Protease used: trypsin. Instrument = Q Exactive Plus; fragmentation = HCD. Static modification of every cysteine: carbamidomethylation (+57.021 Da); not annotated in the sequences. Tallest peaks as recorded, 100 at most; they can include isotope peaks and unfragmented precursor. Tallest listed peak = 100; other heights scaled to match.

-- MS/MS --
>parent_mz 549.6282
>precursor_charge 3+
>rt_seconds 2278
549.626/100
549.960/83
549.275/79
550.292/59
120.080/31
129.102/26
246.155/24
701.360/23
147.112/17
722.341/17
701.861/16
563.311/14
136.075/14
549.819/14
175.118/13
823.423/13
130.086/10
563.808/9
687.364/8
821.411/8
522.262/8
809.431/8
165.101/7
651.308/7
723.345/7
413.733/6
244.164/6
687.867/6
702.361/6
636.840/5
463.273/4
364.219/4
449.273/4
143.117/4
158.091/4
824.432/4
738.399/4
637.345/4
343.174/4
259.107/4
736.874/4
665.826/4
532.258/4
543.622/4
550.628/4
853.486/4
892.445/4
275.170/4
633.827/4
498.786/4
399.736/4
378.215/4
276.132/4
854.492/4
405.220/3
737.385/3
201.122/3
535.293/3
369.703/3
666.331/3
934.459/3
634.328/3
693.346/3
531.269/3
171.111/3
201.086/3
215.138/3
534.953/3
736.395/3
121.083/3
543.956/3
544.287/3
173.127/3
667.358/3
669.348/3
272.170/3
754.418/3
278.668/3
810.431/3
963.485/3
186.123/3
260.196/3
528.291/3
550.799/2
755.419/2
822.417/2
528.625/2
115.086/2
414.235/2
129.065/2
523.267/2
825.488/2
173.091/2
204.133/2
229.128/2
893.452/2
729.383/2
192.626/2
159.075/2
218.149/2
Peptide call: ARRATQAAVAEFEAR (0.99)
Modified residues: none
Formula: C69H115N25O22
Mass error: -1.3 ppm
Cleavages seen: 11 of 14
Order taken from the database: A1-R3, A4-T5
Peak assignments: 549.626 (precursor^3+); 549.960 (precursor^3+ isotope); 550.292 (precursor^3+ 2nd isotope); 120.080 (imm F); 246.155 (y2); 701.360 (b13^2+); 722.341 (y6); 701.861 (b13^2+ isotope); 563.311 (b11^2+); 175.118 (y1); 563.808 (b11^2+ isotope); 821.411 (y7); 522.262 (y4); 809.431 (b8-NH3); 651.308 (y5); 723.345 (y6 isotope); 413.733 (b8^2+); 702.361 (b13^2+ 2nd isotope); 636.840 (b12^2+); 463.273 (b9^2+); 143.117 (int AV-CO); 158.091 (y1-NH3); 738.399 (b7-NH3); 637.345 (b12^2+ isotope); 736.874 (b14^2+); 543.622 (precursor-H2O^3+); 550.628 (precursor^3+ 3rd isotope); 892.445 (y8); 498.786 (b10^2+); 378.215 (b7^2+); 405.220 (b8-NH3^2+); 369.703 (b7-NH3^2+); 171.111 (int AV); 201.086 (int AE); 121.083 (imm F isotope); 543.956 (precursor-H2O^3+ isotope); 544.287 (precursor-H2O^3+ 2nd isotope); 667.358 (b6-NH3); 278.668 (b5^2+); 810.431 (b8-NH3 isotope); 963.485 (y9); 822.417 (y7 isotope); 414.235 (b8^2+ isotope); 523.267 (y4 isotope); 173.091 (int AT); 229.128 (y2-NH3); 893.452 (y8 isotope); 192.626 (b3^2+)